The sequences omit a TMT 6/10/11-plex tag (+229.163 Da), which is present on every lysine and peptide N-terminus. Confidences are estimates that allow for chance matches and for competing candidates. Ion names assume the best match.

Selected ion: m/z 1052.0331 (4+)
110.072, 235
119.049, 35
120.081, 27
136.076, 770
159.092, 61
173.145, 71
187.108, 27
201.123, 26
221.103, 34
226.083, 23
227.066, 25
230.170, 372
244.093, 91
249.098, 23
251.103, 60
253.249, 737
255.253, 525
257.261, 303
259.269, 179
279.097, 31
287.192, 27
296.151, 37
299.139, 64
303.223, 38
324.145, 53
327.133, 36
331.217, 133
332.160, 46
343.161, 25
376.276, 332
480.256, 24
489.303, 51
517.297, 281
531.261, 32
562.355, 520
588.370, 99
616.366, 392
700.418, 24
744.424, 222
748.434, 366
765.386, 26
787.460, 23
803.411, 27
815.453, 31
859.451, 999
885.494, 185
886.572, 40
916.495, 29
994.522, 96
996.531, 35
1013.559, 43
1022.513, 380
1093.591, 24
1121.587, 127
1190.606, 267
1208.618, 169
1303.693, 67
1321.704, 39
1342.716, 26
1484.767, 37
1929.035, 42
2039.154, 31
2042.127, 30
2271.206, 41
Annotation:
376.276  y1 +K
562.355  y2 +W
748.434  y3 +W
885.494  y4 +H
1013.559  y5 +Q
1342.716  y8 +SEL
1929.035  y11 +KND
2042.127  y12 +I
2271.206  y14 +ND
331.217  b1 +T
517.297  b2 +W
616.366  b3 +V
744.424  b4 +Q
859.451  b5 +D
1022.513  b6 +Y
1121.587  b7 +V
1208.618  b8 +S
1321.704  b9 +L
1484.767  b10 +Y
996.531  y5-NH3
1190.606  b8-H2O
1303.693  b9-H2O
303.223  a1
489.303  a2
588.370  a3
994.522  a6
1093.591  a7
187.108  VS internal
201.123  SL internal
244.093  QD internal
251.103  DY-CO internal
279.097  DY internal
296.151  HW-CO internal
299.139  YY-CO internal
324.145  HW internal
327.133  YY internal
343.161  VQD internal
700.418  NDIK internal
110.072  imm. H
136.076  imm. Y
159.092  imm. W
230.170  whole tag
Top hit: TWVQDYVSLYYATDNDIKNDSELQHWWK, 0.99
PTMs: only the fixed ones
Cleavages seen: 19 of 27
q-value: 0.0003
Observed mass: 4204.103 Da
Order taken from the database: Y11-D14, N15-D16, K18-D20, S21-L23

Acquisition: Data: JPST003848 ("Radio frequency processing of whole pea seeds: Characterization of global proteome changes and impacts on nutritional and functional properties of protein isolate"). Biological source: Lathyrus oleraceus subsp. oleraceus. The sample: material: seed protein isolate. The digesting enzyme was trypsin. What were the spectra measured on? Q Exactive.